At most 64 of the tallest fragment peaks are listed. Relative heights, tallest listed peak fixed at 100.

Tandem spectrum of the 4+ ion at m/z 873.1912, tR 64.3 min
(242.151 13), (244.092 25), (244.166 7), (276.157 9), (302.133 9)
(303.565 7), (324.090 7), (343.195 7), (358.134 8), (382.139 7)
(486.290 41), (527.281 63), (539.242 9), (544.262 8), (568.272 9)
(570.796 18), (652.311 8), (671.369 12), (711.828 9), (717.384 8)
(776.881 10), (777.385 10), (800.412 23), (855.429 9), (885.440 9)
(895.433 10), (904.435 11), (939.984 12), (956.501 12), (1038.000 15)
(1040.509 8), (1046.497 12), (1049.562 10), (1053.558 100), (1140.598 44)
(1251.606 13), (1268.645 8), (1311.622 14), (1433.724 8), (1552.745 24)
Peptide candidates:
- NENEETLERPVQLPSAAETLQSPGVENAPIEK	90%
Formula: C148H241N41O56; Theoretical neutral mass: 3488.7271 Da; Error: +2.5 ppm; Matched intensity: 80%; Cleavages seen: 13 of 31; Observed mass: 3488.736 Da; Order taken from the database: N1-E2, E4-V11, Q12-L13, P14-A16, A17-L20, G24-V25, N27-A28, P29-I30, E31-K32
Annotated peaks: 276.157 (y2); 486.290 (y4); 671.369 (y6); 800.412 (y7); 956.501 (y9); 1053.558 (y10); 527.281 (y10^2); 1140.598 (y11); 570.796 (y11^2); 1268.645 (y12); 244.092 (b2); 358.134 (b3); 1311.622 (b11); 1552.745 (b13); 776.881 (b13^2); 904.435 (b16^2); 1251.606 (y12-17); 711.828 (b12-17^2); 895.433 (b16-18^2); 1046.497 (b19-17^2); 242.151 (QL internal); 302.133 (AET internal); 343.195 (TLQ internal); 568.272 (PGVENA internal); 777.385 (b13^2 M+1)

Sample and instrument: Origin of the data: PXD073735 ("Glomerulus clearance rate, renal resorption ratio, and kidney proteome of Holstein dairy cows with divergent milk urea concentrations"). Species of origin: Bos taurus. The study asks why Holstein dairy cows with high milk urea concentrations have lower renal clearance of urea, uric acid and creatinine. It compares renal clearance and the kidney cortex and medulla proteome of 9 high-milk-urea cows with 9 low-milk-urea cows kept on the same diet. Experimental condition: strain: German Holstein; material: kidney cortex and medulla; medium: total mixed ration, 15% crude protein. Cleavage enzyme: trypsin. Data acquired on Q Exactive HF.